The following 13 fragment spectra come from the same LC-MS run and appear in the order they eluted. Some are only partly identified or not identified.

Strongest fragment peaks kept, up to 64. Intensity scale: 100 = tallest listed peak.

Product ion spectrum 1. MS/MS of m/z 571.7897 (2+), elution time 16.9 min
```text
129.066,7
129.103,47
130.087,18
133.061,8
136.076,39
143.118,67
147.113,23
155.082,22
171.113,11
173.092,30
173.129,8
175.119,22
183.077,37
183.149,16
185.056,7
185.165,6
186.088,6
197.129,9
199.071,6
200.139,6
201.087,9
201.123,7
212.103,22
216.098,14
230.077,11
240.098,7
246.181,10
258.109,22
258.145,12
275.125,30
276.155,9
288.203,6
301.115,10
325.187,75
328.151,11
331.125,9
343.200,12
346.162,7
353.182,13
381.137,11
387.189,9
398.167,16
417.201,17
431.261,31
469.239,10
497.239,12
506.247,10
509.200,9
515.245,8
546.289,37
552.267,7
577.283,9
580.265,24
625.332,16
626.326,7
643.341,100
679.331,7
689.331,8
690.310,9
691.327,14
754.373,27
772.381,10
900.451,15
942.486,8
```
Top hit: EAGIEPN[Deamidated]GQVK, very strong
Chemical formula: C48H79N13O19 | Precursor mass error: +2.9 ppm
Ions assigned:
- 129.103: y1-H2O
- 130.087: y1-NH3
- 147.113: y1
- 173.092: a2
- 183.077: b2-H2O
- 201.087: b2
- 240.098: b3-H2O
- 246.181: y2
- 258.109: b3
- 301.115: internal-N[Deamidated]GQ
- 353.182: b4-H2O
- 398.167: internal-PN[Deamidated]GQ
- 431.261: y4
- 497.239: internal-PN[Deamidated]GQV
- 546.289: y5
- 643.341: y6
- 754.373: y7-H2O
- 772.381: y7
- 942.486: y9

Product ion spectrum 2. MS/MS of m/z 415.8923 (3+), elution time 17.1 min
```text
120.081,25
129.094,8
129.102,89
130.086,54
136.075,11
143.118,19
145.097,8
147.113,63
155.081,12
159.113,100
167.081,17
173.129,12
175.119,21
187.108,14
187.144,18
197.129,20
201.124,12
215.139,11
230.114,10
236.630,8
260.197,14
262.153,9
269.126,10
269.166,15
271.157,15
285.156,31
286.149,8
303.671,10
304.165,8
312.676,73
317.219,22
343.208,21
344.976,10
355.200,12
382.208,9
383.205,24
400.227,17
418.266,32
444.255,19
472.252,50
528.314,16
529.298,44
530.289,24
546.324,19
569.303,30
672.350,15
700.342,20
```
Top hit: SVREPMQTGIK, very strong
Chemical formula: C52H92N16O17S | Precursor mass error: +0.3 ppm
Ions assigned:
- 129.102: y1-H2O
- 130.086: y1-NH3
- 147.113: y1
- 159.113: y3^2
- 187.108: b2
- 201.124: y4-NH3^2
- 230.114: internal-QT
- 236.630: b4^2
- 260.197: y2
- 285.156: b5^2
- 286.149: internal-RE
- 317.219: y3
- 343.208: b3
- 383.205: internal-REP
- 418.266: y4
- 444.255: a4
- 472.252: b4
- 528.314: y5-H2O
- 529.298: y5-NH3
- 530.289: y9^2
- 546.324: y5
- 569.303: b5
- 672.350: a6
- 700.342: b6

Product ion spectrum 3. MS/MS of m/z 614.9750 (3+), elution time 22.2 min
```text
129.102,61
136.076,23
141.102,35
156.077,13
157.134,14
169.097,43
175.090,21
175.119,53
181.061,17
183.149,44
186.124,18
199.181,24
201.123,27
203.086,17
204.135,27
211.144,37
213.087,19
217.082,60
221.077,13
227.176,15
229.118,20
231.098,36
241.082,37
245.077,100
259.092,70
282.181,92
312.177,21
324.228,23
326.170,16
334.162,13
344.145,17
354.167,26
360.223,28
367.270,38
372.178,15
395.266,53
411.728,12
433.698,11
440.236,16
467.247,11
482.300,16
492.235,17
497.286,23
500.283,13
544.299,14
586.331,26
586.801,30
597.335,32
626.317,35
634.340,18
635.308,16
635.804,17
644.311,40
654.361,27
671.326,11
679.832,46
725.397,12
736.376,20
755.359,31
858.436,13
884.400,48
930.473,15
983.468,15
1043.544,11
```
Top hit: EEILAN[Deamidated]GGSLSHHHGVGK, very strong
Chemical formula: C78H123N25O27 | Precursor mass error: +0.6 ppm
Ions assigned:
- 129.102: y1-H2O
- 186.124: y2-H2O
- 204.135: y2
- 231.098: a2
- 241.082: b2-H2O
- 259.092: b2
- 354.167: b3-H2O
- 360.223: y4
- 372.178: b3
- 467.247: b4-H2O
- 497.286: y5
- 586.801: y12^2
- 634.340: y6
- 635.308: y13-H2O^2
- 635.804: y13-NH3^2
- 644.311: y13^2
- 671.326: b6
- 679.832: y14^2
- 736.376: y15^2
- 858.436: y8

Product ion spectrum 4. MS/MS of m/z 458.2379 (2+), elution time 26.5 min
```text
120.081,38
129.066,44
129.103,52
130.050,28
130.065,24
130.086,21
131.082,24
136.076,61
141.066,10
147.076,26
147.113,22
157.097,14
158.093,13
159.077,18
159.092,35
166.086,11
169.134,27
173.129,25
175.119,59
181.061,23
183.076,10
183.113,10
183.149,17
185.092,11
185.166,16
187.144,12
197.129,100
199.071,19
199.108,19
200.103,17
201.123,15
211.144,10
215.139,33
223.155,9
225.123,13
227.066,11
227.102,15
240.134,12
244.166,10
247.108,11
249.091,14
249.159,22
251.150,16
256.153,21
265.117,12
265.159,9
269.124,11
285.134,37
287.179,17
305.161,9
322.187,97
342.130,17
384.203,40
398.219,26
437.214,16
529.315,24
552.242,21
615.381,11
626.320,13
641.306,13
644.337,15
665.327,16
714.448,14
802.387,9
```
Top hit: IHGFTVNQ, very weak
Ions assigned:
- 120.081: imm(F)
- 129.066: y1-H2O
- 130.050: y1-NH3
- 147.076: y1
- 223.155: a2
- 251.150: b2
- 665.327: y6
- 802.387: y7

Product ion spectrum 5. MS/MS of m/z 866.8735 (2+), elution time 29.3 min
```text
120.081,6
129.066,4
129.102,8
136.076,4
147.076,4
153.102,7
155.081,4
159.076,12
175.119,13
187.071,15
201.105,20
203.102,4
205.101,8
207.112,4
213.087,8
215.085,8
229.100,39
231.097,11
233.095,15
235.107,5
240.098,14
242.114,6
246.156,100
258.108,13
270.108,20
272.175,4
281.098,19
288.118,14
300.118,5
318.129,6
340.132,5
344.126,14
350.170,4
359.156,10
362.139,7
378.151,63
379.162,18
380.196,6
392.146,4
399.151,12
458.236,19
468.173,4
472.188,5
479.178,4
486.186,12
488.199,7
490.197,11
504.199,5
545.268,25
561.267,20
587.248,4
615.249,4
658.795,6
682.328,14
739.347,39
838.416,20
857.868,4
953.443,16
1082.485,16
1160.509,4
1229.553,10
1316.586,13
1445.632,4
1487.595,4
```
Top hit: DATESFEDVGHSPDAR, very strong
Chemical formula: C71H105N21O30 | Precursor mass error: -0.7 ppm
Ions assigned:
- 120.081: imm(F)
- 159.076: a2
- 175.119: y1
- 187.071: b2
- 203.102: internal-TE-CO
- 207.112: internal-SF-CO
- 213.087: internal-PD
- 231.097: internal-TE
- 235.107: internal-SF
- 246.156: y2
- 270.108: b3-H2O
- 288.118: b3
- 300.118: internal-SPD
- 318.129: internal-TES
- 392.146: internal-FED
- 399.151: b4-H2O
- 458.236: y4
- 479.178: internal-SFED
- 486.186: b5-H2O
- 504.199: b5
- 545.268: y5
- 658.795: y12^2
- 682.328: y6
- 739.347: y7
- 838.416: y8
- 857.868: precursor-H2O^2
- 953.443: y9
- 1082.485: y10
- 1229.553: y11
- 1316.586: y12
- 1445.632: y13
- 1487.595: b14

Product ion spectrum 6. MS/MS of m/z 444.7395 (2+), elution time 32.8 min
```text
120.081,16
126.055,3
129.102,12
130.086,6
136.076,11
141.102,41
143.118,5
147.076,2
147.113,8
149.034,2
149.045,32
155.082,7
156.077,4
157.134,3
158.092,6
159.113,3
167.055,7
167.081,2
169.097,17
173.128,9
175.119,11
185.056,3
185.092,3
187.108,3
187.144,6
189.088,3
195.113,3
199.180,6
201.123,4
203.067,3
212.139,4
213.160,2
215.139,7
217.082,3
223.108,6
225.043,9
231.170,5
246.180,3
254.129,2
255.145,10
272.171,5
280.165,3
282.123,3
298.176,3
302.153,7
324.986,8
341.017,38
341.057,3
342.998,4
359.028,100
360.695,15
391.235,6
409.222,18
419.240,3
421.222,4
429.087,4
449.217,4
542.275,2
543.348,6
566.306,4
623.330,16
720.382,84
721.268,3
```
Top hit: APPGFFPR, very strong
Chemical formula: C44H61N11O9 | Precursor mass error: -1.0 ppm
Ions assigned:
- 120.081: imm(F)
- 141.102: a2
- 158.092: y1-NH3
- 169.097: b2
- 175.119: y1
- 255.145: y2-NH3
- 272.171: y2
- 360.695: y6^2
- 409.222: y7^2
- 419.240: y3
- 449.217: internal-PGFF
- 566.306: y4
- 623.330: y5
- 720.382: y6

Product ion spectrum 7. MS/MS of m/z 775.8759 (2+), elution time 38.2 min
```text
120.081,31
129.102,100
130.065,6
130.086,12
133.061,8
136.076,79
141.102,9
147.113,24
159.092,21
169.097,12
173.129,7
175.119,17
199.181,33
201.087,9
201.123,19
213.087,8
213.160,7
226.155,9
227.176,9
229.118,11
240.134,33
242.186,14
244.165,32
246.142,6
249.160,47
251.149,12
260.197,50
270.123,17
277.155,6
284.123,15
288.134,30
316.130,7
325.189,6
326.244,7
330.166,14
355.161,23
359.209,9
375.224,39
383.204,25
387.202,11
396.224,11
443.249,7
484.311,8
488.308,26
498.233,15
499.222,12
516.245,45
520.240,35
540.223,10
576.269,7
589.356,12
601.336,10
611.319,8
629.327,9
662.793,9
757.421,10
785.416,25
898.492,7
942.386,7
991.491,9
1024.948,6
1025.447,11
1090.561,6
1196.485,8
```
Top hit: LLKEDDSYGFHLN, moderate
Ions assigned:
- 120.081: imm(F)
- 133.061: y1
- 136.076: imm(Y)
- 199.181: a2
- 227.176: b2
- 229.118: y2-NH3
- 246.142: y2
- 383.204: y3
- 484.311: b4
- 576.269: b10-NH3^2
- 662.793: y11^2
- 1196.485: y10

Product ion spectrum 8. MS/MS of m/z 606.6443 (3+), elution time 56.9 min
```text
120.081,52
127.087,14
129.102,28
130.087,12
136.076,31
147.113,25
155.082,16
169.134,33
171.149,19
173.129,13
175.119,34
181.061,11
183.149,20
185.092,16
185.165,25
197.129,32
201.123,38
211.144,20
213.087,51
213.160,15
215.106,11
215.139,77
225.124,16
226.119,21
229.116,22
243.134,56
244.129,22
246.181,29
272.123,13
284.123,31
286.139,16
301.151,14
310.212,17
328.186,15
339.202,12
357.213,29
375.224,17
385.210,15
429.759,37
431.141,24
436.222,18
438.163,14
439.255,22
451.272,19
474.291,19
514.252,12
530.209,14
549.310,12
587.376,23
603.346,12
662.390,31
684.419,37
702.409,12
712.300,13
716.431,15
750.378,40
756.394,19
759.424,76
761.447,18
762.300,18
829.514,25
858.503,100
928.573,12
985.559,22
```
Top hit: MSIN[Deamidated]AEDVVVGDLVEVK, strong
Chemical formula: C78H132N18O29S | Precursor mass error: -1.0 ppm
Ions assigned:
- 129.102: y1-H2O
- 130.087: y1-NH3
- 147.113: y1
- 246.181: y2
- 272.123: internal-VGD
- 286.139: internal-GDL
- 328.186: internal-DLV
- 357.213: y3-H2O
- 375.224: y3
- 385.210: internal-VGDL
- 431.141: internal-N[Deamidated]AED
- 474.291: y4
- 587.376: y5
- 702.409: y6
- 759.424: y7
- 762.300: b7

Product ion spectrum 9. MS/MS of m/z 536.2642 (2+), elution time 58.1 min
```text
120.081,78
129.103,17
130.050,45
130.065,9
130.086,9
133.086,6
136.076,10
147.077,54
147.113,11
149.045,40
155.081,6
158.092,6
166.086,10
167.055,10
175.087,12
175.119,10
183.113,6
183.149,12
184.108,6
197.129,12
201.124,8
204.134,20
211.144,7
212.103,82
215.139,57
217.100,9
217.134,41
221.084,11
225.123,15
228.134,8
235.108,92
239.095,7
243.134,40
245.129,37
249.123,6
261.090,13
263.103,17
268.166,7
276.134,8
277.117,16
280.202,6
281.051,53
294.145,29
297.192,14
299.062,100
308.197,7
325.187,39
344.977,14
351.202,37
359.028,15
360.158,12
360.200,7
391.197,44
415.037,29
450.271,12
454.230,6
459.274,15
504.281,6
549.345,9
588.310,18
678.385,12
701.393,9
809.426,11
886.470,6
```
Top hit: DFMEVVFGK, very strong
Chemical formula: C50H74N10O14S | Precursor mass error: +3.0 ppm
Ions assigned:
- 120.081: imm(F)
- 129.103: y1-H2O
- 130.086: y1-NH3
- 147.113: y1
- 204.134: y2
- 235.108: a2
- 263.103: b2
- 351.202: y3
- 360.158: internal-MEV
- 450.271: y4
- 549.345: y5
- 678.385: y6
- 809.426: y7

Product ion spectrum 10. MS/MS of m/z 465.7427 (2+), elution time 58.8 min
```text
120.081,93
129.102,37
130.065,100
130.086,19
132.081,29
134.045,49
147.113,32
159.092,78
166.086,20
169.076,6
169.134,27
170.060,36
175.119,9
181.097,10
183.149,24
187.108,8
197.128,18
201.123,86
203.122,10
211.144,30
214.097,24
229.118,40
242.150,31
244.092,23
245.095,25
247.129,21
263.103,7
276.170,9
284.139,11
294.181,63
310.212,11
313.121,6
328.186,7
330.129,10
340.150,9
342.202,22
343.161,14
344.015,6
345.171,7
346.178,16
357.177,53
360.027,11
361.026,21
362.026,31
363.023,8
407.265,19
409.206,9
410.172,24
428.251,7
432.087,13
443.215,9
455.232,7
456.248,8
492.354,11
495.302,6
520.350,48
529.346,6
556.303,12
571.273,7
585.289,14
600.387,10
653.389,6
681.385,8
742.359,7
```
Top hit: DILQDVLD, moderate
Ions assigned:
- 134.045: y1
- 201.123: a2
- 229.118: b2
- 247.129: y2
- 328.186: y3-H2O
- 342.202: b3
- 443.215: y4-H2O
- 571.273: y5-H2O
- 585.289: b5

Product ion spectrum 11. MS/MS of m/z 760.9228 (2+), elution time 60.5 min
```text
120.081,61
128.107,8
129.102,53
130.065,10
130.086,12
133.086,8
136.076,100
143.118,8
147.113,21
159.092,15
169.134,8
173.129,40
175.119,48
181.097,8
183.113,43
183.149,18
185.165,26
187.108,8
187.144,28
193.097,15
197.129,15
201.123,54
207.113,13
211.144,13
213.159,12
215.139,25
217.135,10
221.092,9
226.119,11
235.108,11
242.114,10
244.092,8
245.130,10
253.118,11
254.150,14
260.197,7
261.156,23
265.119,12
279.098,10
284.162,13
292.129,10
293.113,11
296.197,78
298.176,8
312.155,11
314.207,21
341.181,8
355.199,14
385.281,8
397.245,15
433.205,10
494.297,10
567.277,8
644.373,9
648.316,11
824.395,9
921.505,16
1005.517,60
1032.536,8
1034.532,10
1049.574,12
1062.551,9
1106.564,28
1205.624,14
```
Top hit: LSATVQDALQSFLK, strong
Chemical formula: C68H113N17O22 | Precursor mass error: +4.2 ppm
Ions assigned:
- 120.081: imm(F)
- 129.102: y1-H2O
- 130.086: y1-NH3
- 147.113: y1
- 173.129: a2
- 183.113: b2-H2O
- 201.123: b2
- 254.150: b3-H2O
- 260.197: y2
- 355.199: b4-H2O
- 494.297: y4
- 921.505: y8
- 1032.536: y9-NH3

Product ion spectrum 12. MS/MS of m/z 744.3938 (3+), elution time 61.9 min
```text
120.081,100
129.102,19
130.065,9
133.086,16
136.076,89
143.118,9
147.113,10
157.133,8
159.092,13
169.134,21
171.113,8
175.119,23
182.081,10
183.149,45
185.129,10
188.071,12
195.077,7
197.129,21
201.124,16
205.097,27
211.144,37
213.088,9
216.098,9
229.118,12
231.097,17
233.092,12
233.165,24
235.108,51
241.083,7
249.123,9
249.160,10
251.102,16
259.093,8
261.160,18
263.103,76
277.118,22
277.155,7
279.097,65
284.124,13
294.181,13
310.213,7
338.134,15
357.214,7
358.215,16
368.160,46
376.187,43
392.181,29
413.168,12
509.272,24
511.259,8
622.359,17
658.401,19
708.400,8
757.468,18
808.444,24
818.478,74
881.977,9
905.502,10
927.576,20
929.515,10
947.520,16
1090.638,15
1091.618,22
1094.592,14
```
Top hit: EEPLFPADELYGIVGANLKR, strong
Chemical formula: C102H159N25O31 | Precursor mass error: -1.7 ppm
Ions assigned:
- 120.081: imm(F)
- 136.076: imm(Y)
- 175.119: y1
- 231.097: a2
- 241.083: b2-H2O
- 259.093: b2
- 284.124: internal-PAD
- 338.134: b3-H2O
- 358.215: internal-PLF
- 413.168: internal-PADE
- 658.401: y6
- 757.468: y7
- 808.444: y15^2
- 881.977: y16^2
- 927.576: y9
- 929.515: y17-H2O^2
- 1090.638: y10

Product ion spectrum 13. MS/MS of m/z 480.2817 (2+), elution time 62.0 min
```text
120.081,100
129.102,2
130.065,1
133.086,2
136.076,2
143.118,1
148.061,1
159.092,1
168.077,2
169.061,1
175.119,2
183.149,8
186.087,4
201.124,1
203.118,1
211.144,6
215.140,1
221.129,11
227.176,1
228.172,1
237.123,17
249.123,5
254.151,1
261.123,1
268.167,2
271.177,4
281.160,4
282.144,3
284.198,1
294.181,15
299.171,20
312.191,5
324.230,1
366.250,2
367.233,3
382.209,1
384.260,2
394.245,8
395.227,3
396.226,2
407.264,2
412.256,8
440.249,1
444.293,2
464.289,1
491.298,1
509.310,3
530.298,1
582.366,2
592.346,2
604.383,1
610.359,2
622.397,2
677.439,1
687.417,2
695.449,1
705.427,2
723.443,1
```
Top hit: QGLLPLTFA, very strong
Chemical formula: C46H74N10O12 | Precursor mass error: +0.1 ppm
Ions assigned:
- 120.081: imm(F)
- 168.077: b2-H2O
- 169.061: b2-NH3
- 183.149: internal-LP-CO
- 186.087: b2
- 211.144: internal-LP
- 215.140: internal-LT
- 221.129: internal-TF-CO
- 227.176: internal-LL
- 237.123: y2
- 249.123: internal-TF
- 271.177: a3
- 281.160: b3-H2O
- 282.144: b3-NH3
- 284.198: internal-GLL
- 294.181: internal-PLT-H2O
- 299.171: b3
- 312.191: internal-PLT
- 324.230: internal-LLP
- 384.260: a4
- 394.245: b4-H2O
- 395.227: b4-NH3
- 412.256: b4
- 491.298: b5-H2O
- 509.310: b5
- 530.298: y5-H2O
- 604.383: b6-H2O
- 622.397: b6
- 695.449: a7
- 705.427: b7-H2O
- 723.443: b7

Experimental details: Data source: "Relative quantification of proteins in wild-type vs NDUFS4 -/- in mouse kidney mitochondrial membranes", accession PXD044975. The sample was taken from Mus musculus. The study examines how loss of complex I subunit NDUFS4, in a mouse model of Leigh syndrome, affects complex I structure, assembly and function. This dataset gives label-free relative quantification of proteins in kidney mitochondrial membranes from wild-type and ndufs4 knockout littermates, with repeated injections of one sample per genotype. Experimental condition: material: kidney mitochondrial membranes; genotype: wild type; health: healthy; time: age 4-5 weeks. Peptides were produced with trypsin as the protease. Spectra were acquired by HCD fragmentation; the instrument was Q Exactive HF.